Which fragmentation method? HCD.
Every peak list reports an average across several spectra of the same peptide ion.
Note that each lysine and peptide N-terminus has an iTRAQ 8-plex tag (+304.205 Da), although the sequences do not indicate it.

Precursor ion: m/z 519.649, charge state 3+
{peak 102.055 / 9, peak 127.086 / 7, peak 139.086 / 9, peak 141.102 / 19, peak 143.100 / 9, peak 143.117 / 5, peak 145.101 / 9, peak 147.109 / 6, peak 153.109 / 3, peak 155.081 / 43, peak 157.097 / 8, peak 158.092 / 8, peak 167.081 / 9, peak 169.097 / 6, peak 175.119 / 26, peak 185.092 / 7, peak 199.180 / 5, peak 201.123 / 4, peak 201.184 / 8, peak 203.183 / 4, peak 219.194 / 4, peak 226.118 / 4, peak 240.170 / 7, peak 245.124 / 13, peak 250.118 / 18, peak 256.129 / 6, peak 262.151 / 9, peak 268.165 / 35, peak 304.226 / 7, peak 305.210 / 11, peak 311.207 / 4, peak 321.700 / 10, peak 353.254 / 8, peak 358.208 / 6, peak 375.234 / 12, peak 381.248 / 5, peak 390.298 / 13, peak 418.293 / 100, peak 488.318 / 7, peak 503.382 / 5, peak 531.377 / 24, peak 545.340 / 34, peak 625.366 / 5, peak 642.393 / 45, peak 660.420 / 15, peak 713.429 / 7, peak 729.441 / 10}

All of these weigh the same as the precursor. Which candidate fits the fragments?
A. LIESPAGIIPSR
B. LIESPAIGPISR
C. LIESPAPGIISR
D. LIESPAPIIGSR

Option C. Per candidate, the matched b and y ions number 8 for A, 9 for B, 11 for C and 9 for D.

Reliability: 99%
Peak assignments: 175.119 is y1; 262.151 is y2; 375.234 is y3; 488.318 is y4; 545.340 is y5; 642.393 is y6; 321.700 is y6^2; 713.429 is y7; 418.293 is b1; 531.377 is b2; 660.420 is b3; 158.092 is y1-NH3; 245.124 is y2-NH3; 358.208 is y3-NH3; 625.366 is y6-NH3; 729.441 is b4-H2O; 390.298 is a1; 503.382 is a2; 127.086 is int. PG-CO; 141.102 is int. PA-CO; 155.081 is int. PG; 157.097 is int. SP-CO; 167.081 is int. SP-H2O; 169.097 is int. PA; 185.092 is int. SP; 201.123 is int. IS; 226.118 is int. APG; 256.129 is int. SPA; 268.165 is int. PGI; 381.248 is int. PGII; 102.055 is imm(E); 305.210 is whole tag